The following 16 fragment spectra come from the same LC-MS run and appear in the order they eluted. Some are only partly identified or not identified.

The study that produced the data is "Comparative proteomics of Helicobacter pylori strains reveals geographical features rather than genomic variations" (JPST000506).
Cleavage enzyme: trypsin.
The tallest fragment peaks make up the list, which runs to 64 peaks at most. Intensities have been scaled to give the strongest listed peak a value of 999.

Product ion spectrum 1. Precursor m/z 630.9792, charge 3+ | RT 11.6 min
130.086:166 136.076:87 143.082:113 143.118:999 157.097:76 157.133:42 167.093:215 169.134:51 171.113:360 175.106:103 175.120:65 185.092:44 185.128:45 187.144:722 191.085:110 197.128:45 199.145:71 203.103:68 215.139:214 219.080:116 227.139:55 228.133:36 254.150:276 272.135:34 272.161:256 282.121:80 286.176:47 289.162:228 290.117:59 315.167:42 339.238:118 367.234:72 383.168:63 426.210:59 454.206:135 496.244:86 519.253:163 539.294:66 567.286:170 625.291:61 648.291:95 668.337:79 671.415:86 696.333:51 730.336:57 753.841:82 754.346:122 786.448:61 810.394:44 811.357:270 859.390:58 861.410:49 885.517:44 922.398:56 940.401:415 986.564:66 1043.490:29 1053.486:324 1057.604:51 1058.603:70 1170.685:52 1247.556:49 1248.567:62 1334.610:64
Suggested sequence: GITIATSH(+57.02)IEYETENR
Match probability: 90%
Other possibilities: -
Calculated monoisotopic mass: 1889.9119 Da | Error: +2.0 ppm
Interpreted peaks: 143.118 is a2; 187.144 is internal IT-CO; 940.401 is y7; 171.113 is b2; 1053.486 is y8; 254.150 is b3-H2O; 811.357 is y6; 272.161 is b3; 289.162 is y2; 215.139 is internal IT; 519.253 is y4; 454.206 is internal ATSH(+57.02); 754.346 is y12²⁺+i; 648.291 is y5; 136.076 is Imm-Y; 753.841 is y12²⁺; 282.121 is internal SH(+57.02); 367.234 is b4-H2O; 175.120 is y1; 1334.610 is y10; 383.168 is internal TSH(+57.02); 1248.567 is y9+i; 922.398 is y7-H2O; 1247.556 is y9; 286.176 is internal TIA; 185.128 is internal IA; 197.128 is internal IT-H2O; 810.394 is y13²⁺; 157.133 is internal IA-CO; 272.135 is y2-NH3

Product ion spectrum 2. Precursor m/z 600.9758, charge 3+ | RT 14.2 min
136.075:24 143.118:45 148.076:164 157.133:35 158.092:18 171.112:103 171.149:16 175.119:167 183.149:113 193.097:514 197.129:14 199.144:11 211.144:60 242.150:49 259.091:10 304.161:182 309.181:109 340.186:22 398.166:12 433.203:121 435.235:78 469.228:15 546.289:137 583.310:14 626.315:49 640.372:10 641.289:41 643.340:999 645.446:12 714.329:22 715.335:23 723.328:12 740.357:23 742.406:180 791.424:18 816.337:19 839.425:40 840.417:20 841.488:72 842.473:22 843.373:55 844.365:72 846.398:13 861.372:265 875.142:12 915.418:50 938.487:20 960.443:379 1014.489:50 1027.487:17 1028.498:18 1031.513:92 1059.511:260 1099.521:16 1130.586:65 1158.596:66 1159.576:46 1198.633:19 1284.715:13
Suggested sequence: (+57.02)-YPEREEVVVPIEER
Match probability: 70%
Other possibilities: -
Interpreted peaks: 643.340 is y5; 193.097 is a1; 960.443 is b7; 861.372 is b6; 1059.511 is b8; 304.161 is y2; 742.406 is y6; 175.119 is y1; 546.289 is y4; 433.203 is y3; 183.149 is internal PI-CO; 1031.513 is a8; 841.488 is y7; 211.144 is internal PI; 843.373 is b6-H2O; 626.315 is y5-NH3; 641.289 is internal PEREE; 136.075 is Imm-Y; 740.357 is internal PEREEV; 714.329 is b5-H2O; 340.186 is internal PIE; 1198.633 is y10; 158.092 is y1-NH3; 171.149 is internal VV-CO; 469.228 is internal PIEE; 197.129 is internal VP; 199.144 is internal VV; 259.091 is internal EE

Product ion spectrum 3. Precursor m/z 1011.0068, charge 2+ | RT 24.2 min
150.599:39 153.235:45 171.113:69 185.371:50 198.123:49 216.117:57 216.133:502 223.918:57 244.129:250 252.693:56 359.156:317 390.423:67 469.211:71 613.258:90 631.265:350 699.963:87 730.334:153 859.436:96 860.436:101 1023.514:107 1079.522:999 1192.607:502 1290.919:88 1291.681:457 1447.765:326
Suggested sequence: (+57.02)-SVDSQGVVIGYNNNQTLR
Match probability: 40%
Other possibilities: -
Interpreted peaks: 1079.522 is y9; 216.133 is a2; 1192.607 is y10; 1291.681 is y11; 631.265 is b6; 1447.765 is y13; 359.156 is b3; 244.129 is b2; 730.334 is b7; 860.436 is y7+i; 859.436 is y7; 613.258 is b6-H2O; 171.113 is internal IG

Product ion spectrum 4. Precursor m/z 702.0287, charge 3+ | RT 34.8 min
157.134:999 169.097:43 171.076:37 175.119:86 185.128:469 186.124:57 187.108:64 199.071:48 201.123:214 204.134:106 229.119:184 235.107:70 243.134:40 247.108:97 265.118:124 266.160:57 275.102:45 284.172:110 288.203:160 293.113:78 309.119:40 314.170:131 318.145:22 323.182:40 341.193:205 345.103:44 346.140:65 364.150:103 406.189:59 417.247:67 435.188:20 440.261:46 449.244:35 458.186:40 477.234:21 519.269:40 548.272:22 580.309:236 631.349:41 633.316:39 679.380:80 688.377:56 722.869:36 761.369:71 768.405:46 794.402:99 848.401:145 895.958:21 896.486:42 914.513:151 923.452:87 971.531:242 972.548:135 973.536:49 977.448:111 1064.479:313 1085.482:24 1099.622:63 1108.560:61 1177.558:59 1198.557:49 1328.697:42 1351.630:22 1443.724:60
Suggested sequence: AIEYAIDNDKPSVTFVHK(+57.02)
Match probability: 75%
Other possibilities: -
Interpreted peaks: 157.134 is a2; 185.128 is b2; 971.531 is y8; 341.193 is y2; 314.170 is b3; 204.134 is y1; 364.150 is internal EYA; 346.140 is internal EYA-H2O; 187.108 is y1-NH3; 1099.622 is y9; 1443.724 is y12; 186.124 is y1-H2O; 688.377 is y5; 440.261 is y3; 345.103 is internal DND; 1328.697 is y11; 631.349 is internal PSVTFV; 458.186 is internal IDND; 323.182 is y2-H2O; 548.272 is b5; 895.958 is y15²⁺; 477.234 is b4

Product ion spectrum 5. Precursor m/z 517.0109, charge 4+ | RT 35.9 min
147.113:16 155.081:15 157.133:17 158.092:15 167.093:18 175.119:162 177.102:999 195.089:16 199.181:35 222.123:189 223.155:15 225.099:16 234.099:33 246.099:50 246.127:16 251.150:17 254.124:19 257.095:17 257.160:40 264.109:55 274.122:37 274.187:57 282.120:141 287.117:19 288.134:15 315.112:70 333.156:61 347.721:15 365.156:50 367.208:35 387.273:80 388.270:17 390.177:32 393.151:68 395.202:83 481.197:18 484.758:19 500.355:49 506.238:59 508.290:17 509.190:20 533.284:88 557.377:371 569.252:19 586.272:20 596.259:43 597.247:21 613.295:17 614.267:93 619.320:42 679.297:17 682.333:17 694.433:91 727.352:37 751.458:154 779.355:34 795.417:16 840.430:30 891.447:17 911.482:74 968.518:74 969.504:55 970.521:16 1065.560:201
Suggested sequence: (+57.02)-FQGSHLLC(+57.02)PGC(+57.02)GHGIIVR
Match probability: 75%
Other possibilities: -
Interpreted peaks: 177.102 is a1; 557.377 is y5; 1065.560 is y10; 175.119 is y1; 751.458 is y7; 282.120 is internal GSH; 614.267 is b5; 694.433 is y6; 533.284 is y10²⁺; 395.202 is internal GSHL; 387.273 is y3; 911.482 is y8; 315.112 is internal C(+57.02)PG; 333.156 is b2; 274.187 is y2; 264.109 is internal GSH-H2O; 500.355 is y4; 596.259 is b5-H2O; 257.160 is y2-NH3; 274.122 is internal LC(+57.02); 727.352 is b6; 390.177 is b3; 840.430 is b7; 597.247 is b5-NH3; 586.272 is a5; 509.190 is internal PGC(+57.02)GH; 484.758 is y9²⁺; 167.093 is internal GH-CO; 251.150 is internal HL; 613.295 is y11²⁺; 225.099 is internal SH; 195.089 is internal GH; 246.127 is internal LC(+57.02)-CO; 158.092 is y1-NH3; 223.155 is internal HL-CO; 347.721 is y6²⁺; 155.081 is internal PG

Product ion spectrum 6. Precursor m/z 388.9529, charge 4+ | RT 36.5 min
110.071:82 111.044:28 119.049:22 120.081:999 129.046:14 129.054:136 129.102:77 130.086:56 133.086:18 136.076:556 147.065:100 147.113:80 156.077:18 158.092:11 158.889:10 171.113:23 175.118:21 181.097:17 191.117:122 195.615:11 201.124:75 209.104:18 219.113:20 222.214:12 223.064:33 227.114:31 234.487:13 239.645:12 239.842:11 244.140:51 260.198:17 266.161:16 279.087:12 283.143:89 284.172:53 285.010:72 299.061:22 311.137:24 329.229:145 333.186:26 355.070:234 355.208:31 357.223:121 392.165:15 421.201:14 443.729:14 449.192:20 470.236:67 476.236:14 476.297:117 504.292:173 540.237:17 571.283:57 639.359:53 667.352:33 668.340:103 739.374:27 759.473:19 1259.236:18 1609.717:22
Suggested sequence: RSIFYFAPTN(+0.98)AHK
Match probability: 99%
Other possibilities: -
Calculated monoisotopic mass: 1551.7834 Da | Error: -0.6 ppm
Interpreted peaks: 120.081 is Imm-F; 136.076 is Imm-Y; 504.292 is b4; 329.229 is a3; 191.117 is internal FA-CO; 357.223 is b3; 476.297 is a4; 668.340 is y6; 283.143 is internal FY-CO; 110.071 is Imm-H; 147.113 is y1; 129.102 is y1-H2O; 201.124 is internal SI; 470.236 is y4; 571.283 is y5; 130.086 is y1-NH3; 284.172 is y2; 639.359 is a5; 244.140 is b2; 667.352 is b5; 355.208 is y3; 227.114 is b2-NH3; 739.374 is y7; 311.137 is internal FY; 219.113 is internal FA; 209.104 is internal AH; 266.161 is y2-H2O; 443.729 is y8²⁺

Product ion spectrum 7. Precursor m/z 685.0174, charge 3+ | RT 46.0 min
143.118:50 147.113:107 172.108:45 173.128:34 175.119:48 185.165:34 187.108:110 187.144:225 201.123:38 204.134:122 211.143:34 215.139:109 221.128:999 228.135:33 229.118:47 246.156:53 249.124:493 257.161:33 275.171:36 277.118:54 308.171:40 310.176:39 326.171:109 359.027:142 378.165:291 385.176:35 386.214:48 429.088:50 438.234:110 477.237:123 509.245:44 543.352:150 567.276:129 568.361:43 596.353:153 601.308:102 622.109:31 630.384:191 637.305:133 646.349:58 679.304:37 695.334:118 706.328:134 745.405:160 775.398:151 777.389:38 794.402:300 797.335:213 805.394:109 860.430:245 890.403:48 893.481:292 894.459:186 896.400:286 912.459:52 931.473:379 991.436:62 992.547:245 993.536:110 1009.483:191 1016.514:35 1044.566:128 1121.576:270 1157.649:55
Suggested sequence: (+57.02)-IHSNQC(+57.02)VLLADDSPSVLK
Match probability: 60%
Other possibilities: IH(+57.02)SNQC(+57.02)VLLADDSPSVLK - 15%
Positional isomers that this scan does not fully resolve.
Interpreted peaks (first sequence): 931.473 is y9; 896.400 is b7; 860.430 is y8; 797.335 is b6; 630.384 is y6; 1009.483 is b8; 745.405 is y7; 543.352 is y5; 637.305 is b5; 1044.566 is y10; 215.139 is y4-NH3²⁺; 147.113 is y1; 1157.649 is y11; 143.118 is a1; 509.245 is b4; 308.171 is b2

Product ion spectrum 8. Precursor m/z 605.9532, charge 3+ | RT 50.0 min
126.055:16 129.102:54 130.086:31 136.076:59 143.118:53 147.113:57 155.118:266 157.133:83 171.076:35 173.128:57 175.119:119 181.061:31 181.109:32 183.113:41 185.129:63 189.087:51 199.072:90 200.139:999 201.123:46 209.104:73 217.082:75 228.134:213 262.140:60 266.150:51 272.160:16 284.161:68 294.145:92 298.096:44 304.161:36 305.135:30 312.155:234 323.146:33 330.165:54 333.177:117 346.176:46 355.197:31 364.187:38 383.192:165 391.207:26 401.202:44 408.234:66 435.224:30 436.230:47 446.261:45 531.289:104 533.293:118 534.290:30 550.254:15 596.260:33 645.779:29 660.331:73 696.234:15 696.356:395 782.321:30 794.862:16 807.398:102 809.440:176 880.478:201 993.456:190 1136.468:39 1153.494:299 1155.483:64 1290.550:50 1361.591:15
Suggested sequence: (+57.02)-GILNAHC(+57.02)GEFENLER
Match probability: 70%
Other possibilities: -
Interpreted peaks: 200.139 is a2; 1153.494 is y9; 228.134 is b2; 993.456 is y8; 175.119 is y1; 531.289 is y4; 807.398 is y6; 660.331 is y5; 266.150 is y4²⁺; 1290.550 is y10; 436.230 is internal LNAH; 1136.468 is y9-NH3; 304.161 is y2; 323.146 is internal NAH; 645.779 is y10²⁺; 794.862 is y13²⁺; 1361.591 is y11

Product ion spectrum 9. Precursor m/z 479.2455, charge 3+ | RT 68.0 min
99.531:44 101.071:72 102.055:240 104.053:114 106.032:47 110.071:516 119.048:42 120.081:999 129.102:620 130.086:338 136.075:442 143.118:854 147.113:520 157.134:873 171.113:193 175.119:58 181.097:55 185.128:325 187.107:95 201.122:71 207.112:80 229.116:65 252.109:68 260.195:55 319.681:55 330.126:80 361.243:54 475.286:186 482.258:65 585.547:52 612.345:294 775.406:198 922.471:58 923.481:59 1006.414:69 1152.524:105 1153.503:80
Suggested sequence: LAVDDFYHNTLK
Match probability: 99%
Other possibilities: -
Calculated monoisotopic mass: 1434.7143 Da | Error: +0.2 ppm
Interpreted peaks: 120.081 is Imm-F; 157.134 is a2; 143.118 is internal AV-CO; 129.102 is y1-H2O; 147.113 is y1; 110.071 is Imm-H; 136.075 is Imm-Y; 130.086 is y1-NH3; 185.128 is b2; 612.345 is y5; 775.406 is y6; 171.113 is internal AV; 475.286 is y4; 1152.524 is y9; 330.126 is internal VDD; 252.109 is internal HN; 923.481 is y7+i; 922.471 is y7; 260.195 is y2; 361.243 is y3

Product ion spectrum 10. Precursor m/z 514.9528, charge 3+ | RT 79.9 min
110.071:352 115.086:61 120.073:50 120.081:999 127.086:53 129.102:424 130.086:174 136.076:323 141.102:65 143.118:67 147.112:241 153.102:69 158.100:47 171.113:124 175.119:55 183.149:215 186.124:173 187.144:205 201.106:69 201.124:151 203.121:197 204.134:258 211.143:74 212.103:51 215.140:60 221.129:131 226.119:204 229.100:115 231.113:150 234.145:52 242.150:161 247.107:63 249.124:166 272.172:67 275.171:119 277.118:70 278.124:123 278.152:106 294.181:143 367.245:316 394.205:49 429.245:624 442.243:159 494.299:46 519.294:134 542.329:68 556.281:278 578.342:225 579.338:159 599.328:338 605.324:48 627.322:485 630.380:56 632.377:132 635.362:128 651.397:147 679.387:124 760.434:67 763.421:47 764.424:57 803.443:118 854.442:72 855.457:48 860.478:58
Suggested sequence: (+57.02)-RLDNALNFLPQGK
Match probability: 70%
Other possibilities: RLD(+57.02)NALNFLPQGK - 5%
Positional isomers that this scan does not fully resolve.
Interpreted peaks (first sequence): 120.081 is Imm-F; 429.245 is y4; 627.322 is b5; 129.102 is y1-H2O; 599.328 is a5; 556.281 is b4; 204.134 is y2; 147.112 is y1; 130.086 is y1-NH3; 186.124 is y2-H2O; 442.243 is b3; 803.443 is y7; 854.442 is b7; 542.329 is y5

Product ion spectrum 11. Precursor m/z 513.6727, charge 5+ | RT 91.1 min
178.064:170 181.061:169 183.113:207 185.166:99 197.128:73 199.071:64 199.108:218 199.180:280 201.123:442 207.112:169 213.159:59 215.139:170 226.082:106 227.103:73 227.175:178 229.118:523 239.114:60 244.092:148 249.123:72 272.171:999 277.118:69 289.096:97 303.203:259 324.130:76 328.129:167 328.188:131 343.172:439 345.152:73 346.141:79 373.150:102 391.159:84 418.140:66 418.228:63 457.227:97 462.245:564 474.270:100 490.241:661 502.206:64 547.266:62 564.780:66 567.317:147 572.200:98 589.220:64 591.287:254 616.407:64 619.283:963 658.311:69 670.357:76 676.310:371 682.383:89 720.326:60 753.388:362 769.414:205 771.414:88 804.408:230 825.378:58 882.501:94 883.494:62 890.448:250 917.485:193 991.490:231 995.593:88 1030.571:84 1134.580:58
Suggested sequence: REGFEFSISRPEVIIKEEN(+0.98)GVK
Match probability: 90%
Other possibilities: -
Calculated monoisotopic mass: 2563.3282 Da | Error: -0.4 ppm
Interpreted peaks: 619.283 is b5; 490.241 is b4; 462.245 is a4; 343.172 is b3; 676.310 is y6; 303.203 is y3; 591.287 is a5; 804.408 is y7; 917.485 is y8; 1030.571 is y9; 658.311 is y6-H2O; 418.228 is y4; 547.266 is y5

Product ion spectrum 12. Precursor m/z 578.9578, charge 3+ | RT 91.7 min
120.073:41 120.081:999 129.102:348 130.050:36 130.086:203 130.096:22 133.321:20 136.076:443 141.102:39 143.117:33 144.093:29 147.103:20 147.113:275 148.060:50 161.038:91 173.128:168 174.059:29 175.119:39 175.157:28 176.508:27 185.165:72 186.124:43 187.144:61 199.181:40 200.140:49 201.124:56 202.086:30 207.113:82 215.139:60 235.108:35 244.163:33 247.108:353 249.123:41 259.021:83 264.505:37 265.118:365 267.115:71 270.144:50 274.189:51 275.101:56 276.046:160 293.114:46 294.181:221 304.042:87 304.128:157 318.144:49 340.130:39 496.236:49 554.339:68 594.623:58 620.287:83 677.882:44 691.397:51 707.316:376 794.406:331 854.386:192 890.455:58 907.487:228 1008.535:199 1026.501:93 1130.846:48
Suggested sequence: EYISSFTLGK(+57.02)EEFK
Match probability: 10%
Other possibilities: EYLSSFTLGK(+57.02)EEFK - 10%; EYISSFTLGKEE(+57.02)FK - 10%; EYISSFTLGKE(+57.02)EFK - 10%
Interpreted peaks (first sequence): 120.081 is Imm-F; 136.076 is Imm-Y; 265.118 is a2; 129.102 is y1-H2O; 794.406 is y6; 147.113 is y1; 907.487 is y7; 294.181 is y2; 130.086 is y1-NH3; 1008.535 is y8; 173.128 is internal IS-CO; 207.113 is internal SF-CO; 187.144 is internal TL-CO; 215.139 is internal TL; 890.455 is y7-NH3; 201.124 is internal IS; 275.101 is b2-H2O; 293.114 is b2; 249.123 is internal FT; 235.108 is internal SF

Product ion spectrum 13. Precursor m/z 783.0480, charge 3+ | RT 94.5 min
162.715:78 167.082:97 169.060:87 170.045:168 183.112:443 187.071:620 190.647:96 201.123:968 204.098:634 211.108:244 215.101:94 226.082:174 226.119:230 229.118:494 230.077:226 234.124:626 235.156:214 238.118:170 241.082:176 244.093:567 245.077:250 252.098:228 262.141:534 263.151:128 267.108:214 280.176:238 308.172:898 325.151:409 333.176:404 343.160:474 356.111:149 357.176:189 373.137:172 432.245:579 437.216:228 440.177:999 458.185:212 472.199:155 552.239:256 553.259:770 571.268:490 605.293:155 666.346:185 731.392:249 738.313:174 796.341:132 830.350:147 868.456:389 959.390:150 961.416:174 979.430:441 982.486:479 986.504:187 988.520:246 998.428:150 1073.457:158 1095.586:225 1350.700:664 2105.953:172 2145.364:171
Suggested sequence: (+57.02)-IHEDWGTTPSAINHALDVADK
Match probability: 50%
Other possibilities: IH(+57.02)EDWGTTPSAINHALDVADK - 20%
Positional isomers that this scan does not fully resolve.
Interpreted peaks (first sequence): 308.172 is b2; 1350.700 is y13; 432.245 is y4; 262.141 is y2; 982.486 is y9; 979.430 is b8-H2O; 333.176 is y3; 868.456 is y8; 552.239 is b4; 731.392 is y7; 280.176 is a2; 437.216 is b3; 1095.586 is y10; 357.176 is internal GTTP; 738.313 is b5

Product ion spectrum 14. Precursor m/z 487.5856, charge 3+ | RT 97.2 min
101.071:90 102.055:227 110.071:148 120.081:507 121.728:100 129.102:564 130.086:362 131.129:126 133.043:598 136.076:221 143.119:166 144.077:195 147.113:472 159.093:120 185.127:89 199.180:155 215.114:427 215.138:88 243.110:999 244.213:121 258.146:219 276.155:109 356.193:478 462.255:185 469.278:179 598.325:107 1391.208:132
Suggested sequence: (+57.02)-NAIIELC(+57.02)QSVEK
Match probability: 70%
Other possibilities: -
Interpreted peaks: 243.110 is b2; 133.043 is Imm-C(cam); 129.102 is y1-H2O; 356.193 is b3; 147.113 is y1; 215.114 is a2; 130.086 is y1-NH3; 102.055 is Imm-E; 258.146 is y2-H2O; 144.077 is a1; 462.255 is y4; 469.278 is b4; 276.155 is y2; 598.325 is b5; 101.071 is Imm-Q; 185.127 is internal AI

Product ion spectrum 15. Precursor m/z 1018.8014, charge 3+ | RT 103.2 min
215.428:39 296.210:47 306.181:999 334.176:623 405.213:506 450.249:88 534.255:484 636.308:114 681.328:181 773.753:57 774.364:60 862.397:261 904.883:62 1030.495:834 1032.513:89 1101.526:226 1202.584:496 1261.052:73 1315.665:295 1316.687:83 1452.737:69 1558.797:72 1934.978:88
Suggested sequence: (+57.02)-IYAEFAGYGESGDANHITAPAPEGEGAFR
Match probability: 40%
Other possibilities: -
Interpreted peaks: 306.181 is a2; 1030.495 is y10; 334.176 is b2; 405.213 is b3; 1202.584 is y12; 534.255 is b4; 1315.665 is y13; 862.397 is y8; 1101.526 is y11; 681.328 is b5; 636.308 is y6; 450.249 is y4; 1261.052 is y25²⁺; 1452.737 is y14

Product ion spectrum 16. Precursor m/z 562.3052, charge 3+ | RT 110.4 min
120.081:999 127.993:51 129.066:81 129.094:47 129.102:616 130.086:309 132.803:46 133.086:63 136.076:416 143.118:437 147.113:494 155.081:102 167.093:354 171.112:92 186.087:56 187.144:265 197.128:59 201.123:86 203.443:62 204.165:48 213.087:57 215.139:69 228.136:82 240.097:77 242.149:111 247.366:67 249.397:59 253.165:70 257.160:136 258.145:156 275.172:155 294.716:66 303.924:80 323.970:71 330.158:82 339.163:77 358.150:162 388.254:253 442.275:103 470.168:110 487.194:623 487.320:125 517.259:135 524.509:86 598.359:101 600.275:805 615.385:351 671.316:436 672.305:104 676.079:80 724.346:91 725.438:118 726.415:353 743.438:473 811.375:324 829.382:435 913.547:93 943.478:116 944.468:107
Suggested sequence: (+57.02)-HYEIATGIQQVLQK
Match probability: 55%
Other possibilities: H(+57.02)YEIATGIQQVLQK - 15%
Positional isomers that this scan does not fully resolve.
Interpreted peaks (first sequence): 600.275 is b4; 487.194 is b3; 129.102 is y1-H2O; 147.113 is y1; 743.438 is y6; 143.118 is internal GI-CO; 671.316 is b5; 829.382 is b7; 136.076 is Imm-Y; 167.093 is a1; 726.415 is y6-NH3; 615.385 is y5; 811.375 is b7-H2O; 130.086 is y1-NH3; 388.254 is y3; 358.150 is b2; 258.145 is y2-NH3; 275.172 is y2; 257.160 is y2-H2O; 487.320 is y4; 242.149 is internal IQ; 598.359 is y5-NH3; 913.547 is y8; 171.112 is internal GI; 330.158 is a2; 228.136 is internal QV